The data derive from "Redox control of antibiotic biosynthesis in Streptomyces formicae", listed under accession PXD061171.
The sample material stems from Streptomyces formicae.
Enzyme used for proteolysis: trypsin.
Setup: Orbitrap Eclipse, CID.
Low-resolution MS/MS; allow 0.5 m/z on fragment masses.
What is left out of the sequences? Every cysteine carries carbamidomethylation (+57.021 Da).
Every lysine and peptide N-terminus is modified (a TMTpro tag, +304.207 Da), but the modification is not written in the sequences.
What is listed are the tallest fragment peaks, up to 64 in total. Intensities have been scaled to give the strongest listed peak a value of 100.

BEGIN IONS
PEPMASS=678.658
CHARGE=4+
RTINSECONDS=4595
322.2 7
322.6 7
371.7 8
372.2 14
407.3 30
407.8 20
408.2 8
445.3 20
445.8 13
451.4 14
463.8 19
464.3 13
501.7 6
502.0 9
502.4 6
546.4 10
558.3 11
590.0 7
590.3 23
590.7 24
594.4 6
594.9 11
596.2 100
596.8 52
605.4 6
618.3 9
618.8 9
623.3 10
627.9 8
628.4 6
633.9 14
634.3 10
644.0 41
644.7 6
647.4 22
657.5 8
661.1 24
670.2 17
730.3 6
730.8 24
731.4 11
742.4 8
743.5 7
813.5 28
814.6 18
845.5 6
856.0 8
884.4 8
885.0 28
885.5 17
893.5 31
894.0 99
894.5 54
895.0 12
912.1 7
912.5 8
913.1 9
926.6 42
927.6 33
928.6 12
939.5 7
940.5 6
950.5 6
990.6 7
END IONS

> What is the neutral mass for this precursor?
From (m/z − 1.00728) × 4 we get 2710.603 Da.

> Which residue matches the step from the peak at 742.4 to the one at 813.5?
The observed gap, 71.1, agrees with the residue mass of alanine (A), 71.0.

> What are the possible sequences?
GIAPVALPTQGTDALIRPGQK - 99%

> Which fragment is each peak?
407.3 [b6 2+], 445.3 [y5 2+], 451.4 [y1], 502.0 [y6 2+], 546.4 [b3], 596.2 [y14 3+], 633.9 [y15 3+], 657.5 [y16 3+], 730.8 [y11 2+], 742.4 [b5], 813.5 [b6], 814.6 [b6 13C], 894.0 [y14 2+], 912.1 [b16 2+], 926.6 [b7]

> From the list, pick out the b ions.
b3, b5, b6, b7 and b16.

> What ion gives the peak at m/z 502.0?
The ion at m/z 502.0 is y6 2+, corresponding to the last 6 residues (IRPGQK), charge 2+.

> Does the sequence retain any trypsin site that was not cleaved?
There are none.

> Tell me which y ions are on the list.
y1, y5, y6, y11, y14, y15 and y16.